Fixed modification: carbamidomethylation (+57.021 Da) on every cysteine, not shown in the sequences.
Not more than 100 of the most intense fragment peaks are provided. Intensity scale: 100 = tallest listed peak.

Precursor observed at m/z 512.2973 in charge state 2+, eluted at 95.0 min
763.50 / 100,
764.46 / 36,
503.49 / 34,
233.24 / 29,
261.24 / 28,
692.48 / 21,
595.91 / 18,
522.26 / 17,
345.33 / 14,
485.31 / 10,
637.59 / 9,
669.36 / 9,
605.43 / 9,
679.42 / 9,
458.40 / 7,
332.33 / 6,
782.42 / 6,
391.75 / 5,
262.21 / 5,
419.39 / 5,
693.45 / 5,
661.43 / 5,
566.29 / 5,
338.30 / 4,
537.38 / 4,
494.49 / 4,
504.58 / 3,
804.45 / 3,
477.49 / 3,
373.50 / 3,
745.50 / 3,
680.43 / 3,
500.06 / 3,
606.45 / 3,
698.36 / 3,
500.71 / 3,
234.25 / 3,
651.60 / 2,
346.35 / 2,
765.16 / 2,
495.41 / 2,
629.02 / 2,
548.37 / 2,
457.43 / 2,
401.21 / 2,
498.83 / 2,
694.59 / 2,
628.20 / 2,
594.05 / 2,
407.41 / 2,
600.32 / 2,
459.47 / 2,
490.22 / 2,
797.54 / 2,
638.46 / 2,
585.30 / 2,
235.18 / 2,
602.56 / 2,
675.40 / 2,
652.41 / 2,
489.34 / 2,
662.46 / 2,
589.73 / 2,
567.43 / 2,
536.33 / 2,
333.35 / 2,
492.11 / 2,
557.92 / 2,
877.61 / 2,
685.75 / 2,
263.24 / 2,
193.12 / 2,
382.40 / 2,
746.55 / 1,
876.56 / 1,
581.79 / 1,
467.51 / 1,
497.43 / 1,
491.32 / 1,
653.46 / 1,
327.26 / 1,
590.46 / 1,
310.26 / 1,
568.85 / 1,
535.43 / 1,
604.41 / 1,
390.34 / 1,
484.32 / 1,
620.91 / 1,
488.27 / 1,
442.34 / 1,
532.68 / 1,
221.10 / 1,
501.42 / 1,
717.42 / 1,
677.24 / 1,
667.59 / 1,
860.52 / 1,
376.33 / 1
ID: FLASFIPTK
Match confidence: 99%
Monoisotopic mass: 1022.5801 Da | Precursor error: -0.0 ppm | Backbone bonds with an ion: 5 of 8 | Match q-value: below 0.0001 | Measured neutral mass: 1022.580 Da | Residues whose order the peaks leave open: F1-L2, P7-K9
Marked peaks: y7+ = 763.50, y7+ M+1 = 764.46, p-H2O++ = 503.49, a2+ = 233.24, b2+ = 261.24, y6+ = 692.48, y3+ = 345.33, y5+ = 605.43, b6+ = 679.42, y4+ = 458.40, b3+ = 332.33, b4+ = 419.39, y6+ M+1 = 693.45, b6-H2O+ = 661.43, b5+ = 566.29, y7-H2O+ = 745.50, b6+ M+1 = 680.43, y5+ M+1 = 606.45, b5-H2O+ = 548.37, y4+ M+1 = 459.47, b6-H2O+ M+1 = 662.46, b5+ M+1 = 567.43, y7-H2O+ M+1 = 746.55

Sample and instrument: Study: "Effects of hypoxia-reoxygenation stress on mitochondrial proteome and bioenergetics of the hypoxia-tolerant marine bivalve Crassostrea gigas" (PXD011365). The sample was sourced from Magallana gigas. The sample: material: gill mitochondria; extract: phosphoprotein-enriched mitochondrial proteins. Digestion: trypsin. Fragmented by CID. The fragment scans are low resolution (about ±0.5 m/z).